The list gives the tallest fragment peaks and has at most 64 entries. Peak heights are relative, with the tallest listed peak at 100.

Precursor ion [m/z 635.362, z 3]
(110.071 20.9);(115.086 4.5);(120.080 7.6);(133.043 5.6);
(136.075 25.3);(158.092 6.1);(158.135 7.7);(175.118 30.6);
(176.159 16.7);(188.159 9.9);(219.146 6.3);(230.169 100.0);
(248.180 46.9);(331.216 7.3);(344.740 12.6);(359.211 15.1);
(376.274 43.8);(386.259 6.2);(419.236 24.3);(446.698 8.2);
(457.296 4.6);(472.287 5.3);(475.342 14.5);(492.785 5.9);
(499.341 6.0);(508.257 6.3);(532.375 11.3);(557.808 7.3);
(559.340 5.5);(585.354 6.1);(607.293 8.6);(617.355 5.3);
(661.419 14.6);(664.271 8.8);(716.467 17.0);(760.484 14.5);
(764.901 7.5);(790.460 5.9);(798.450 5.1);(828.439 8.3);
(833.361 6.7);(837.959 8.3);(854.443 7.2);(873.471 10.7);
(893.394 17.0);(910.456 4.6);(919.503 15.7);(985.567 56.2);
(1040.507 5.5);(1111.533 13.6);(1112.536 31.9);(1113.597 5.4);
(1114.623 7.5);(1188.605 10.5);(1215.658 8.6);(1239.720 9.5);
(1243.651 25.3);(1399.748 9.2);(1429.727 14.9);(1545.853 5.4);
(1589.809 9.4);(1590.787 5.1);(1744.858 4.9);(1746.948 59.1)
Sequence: (tmt)-EK(tmt)PGDEEWVK(tmt) 0.99
Monoisotopic mass: 1903.0660 Da | Share of listed intensity explained: 40% | Protein match: AIP/AIPL N-terminal FKBP-type PPIase domain-containing protein (NEMVEDRAFT_v1g242802, A7S4K2) | Protein positions: 212-221 | Order not shown by the fragments: P3-D5
Interpreted peaks:
(110.071 20.9) (unassigned);(115.086 4.5) (unassigned);(120.080 7.6) (unassigned);(133.043 5.6) (unassigned);
(136.075 25.3) (unassigned);(158.092 6.1) (unassigned);(158.135 7.7) (unassigned);(175.118 30.6) (unassigned);
(176.159 16.7) (unassigned);(188.159 9.9) (unassigned);(219.146 6.3) (unassigned);(230.169 100.0) (cleaved tag);
(248.180 46.9) (unassigned);(331.216 7.3) (y3^2);(344.740 12.6) (unassigned);(359.211 15.1) (b1);
(376.274 43.8) (y1);(386.259 6.2) (unassigned);(419.236 24.3) (unassigned);(446.698 8.2) (unassigned);
(457.296 4.6) (unassigned);(472.287 5.3) (unassigned);(475.342 14.5) (y2);(492.785 5.9) (unassigned);
(499.341 6.0) (unassigned);(508.257 6.3) (unassigned);(532.375 11.3) (unassigned);(557.808 7.3) (b6^2);
(559.340 5.5) (unassigned);(585.354 6.1) (unassigned);(607.293 8.6) (unassigned);(617.355 5.3) (unassigned);
(661.419 14.6) (y3);(664.271 8.8) (unassigned);(716.467 17.0) (b2);(760.484 14.5) (unassigned);
(764.901 7.5) (b9^2);(790.460 5.9) (y4);(798.450 5.1) (unassigned);(828.439 8.3) (unassigned);
(833.361 6.7) (unassigned);(837.959 8.3) (unassigned);(854.443 7.2) (unassigned);(873.471 10.7) (unassigned);
(893.394 17.0) (unassigned);(910.456 4.6) (unassigned);(919.503 15.7) (y5);(985.567 56.2) (b5);
(1040.507 5.5) (unassigned);(1111.533 13.6) (unassigned);(1112.536 31.9) (unassigned);(1113.597 5.4) (unassigned);
(1114.623 7.5) (unassigned);(1188.605 10.5) (y8);(1215.658 8.6) (a7);(1239.720 9.5) (unassigned);
(1243.651 25.3) (b7);(1399.748 9.2) (unassigned);(1429.727 14.9) (b8);(1545.853 5.4) (y9);
(1589.809 9.4) (unassigned);(1590.787 5.1) (unassigned);(1744.858 4.9) (unassigned);(1746.948 59.1) (unassigned)

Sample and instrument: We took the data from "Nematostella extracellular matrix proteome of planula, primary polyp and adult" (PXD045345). Biological source: Nematostella vectensis. Sample details: material: decellularized mesoglea (extracellular matrix). The digest was prepared with trypsin. The instrument used was Q Exactive.